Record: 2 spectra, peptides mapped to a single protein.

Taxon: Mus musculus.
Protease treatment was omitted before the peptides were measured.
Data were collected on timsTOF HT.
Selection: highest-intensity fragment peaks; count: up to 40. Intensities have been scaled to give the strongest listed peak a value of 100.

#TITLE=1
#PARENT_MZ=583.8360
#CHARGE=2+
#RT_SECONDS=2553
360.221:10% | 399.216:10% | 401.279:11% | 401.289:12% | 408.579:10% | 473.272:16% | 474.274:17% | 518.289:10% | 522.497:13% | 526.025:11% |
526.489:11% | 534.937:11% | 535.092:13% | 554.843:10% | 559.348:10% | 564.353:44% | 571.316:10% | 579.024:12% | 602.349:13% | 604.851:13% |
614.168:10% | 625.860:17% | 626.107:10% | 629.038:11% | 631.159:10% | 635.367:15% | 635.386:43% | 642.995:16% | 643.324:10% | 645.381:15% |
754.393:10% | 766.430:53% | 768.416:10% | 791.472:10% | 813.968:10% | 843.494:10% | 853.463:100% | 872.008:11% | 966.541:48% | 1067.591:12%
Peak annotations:
- 401.289: y3 +RLL
- 564.353: y4 +Y
- 635.386: y5 +A
- 766.430: y6 +M
- 853.463: y7 +S
- 966.541: y8 +L
- 1067.591: y9 +T
- 518.289: b9++
Possible identities: {"VTLSMAYRLL": 0.99}

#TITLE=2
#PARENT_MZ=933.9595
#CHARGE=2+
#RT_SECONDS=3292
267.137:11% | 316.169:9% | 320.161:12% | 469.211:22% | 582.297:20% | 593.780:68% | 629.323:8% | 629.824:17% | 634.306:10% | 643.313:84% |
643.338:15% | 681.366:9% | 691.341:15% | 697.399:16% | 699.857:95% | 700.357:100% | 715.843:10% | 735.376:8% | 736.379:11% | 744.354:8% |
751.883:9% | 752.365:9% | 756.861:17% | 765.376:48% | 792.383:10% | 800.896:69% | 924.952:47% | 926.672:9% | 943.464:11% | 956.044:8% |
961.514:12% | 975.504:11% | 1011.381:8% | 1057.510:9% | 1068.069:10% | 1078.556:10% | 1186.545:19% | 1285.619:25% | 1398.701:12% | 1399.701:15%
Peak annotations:
- 267.137: y2 +FT
- 469.211: y4 +MA
- 582.297: y5 +L
- 681.366: y6 +V
- 697.399: b6
- 943.464: b8 +MD
- 1057.510: b9 +N
- 1186.545: b10 +E
- 593.780: b10++
- 1285.619: b11 +V
- 643.313: b11++
- 1398.701: b12 +L
- 699.857: b12++
- 765.376: b13++ +M
- 800.896: b14++ +A
- 320.161: y3-H2O
- 634.306: b11-H2O++
- 691.341: b12-NH3++
- 756.861: b13-NH3++
- 924.952: parent-H2O++
- 316.169: int. LMA
- 700.357: b12++ isotope
- 1399.701: b12 isotope
Possible identities: {"ADLRQLMDNEVLMAFT": 0.99}

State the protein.
Microsomal glutathione S-transferase 1 (Mgst1, Q91VS7).

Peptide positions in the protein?
ADLRQLMDNEVLMAFT (2-17), VTLSMAYRLL (140-149).

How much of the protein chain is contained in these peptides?
The protein has 155 residues and they cover 26 of them (17%).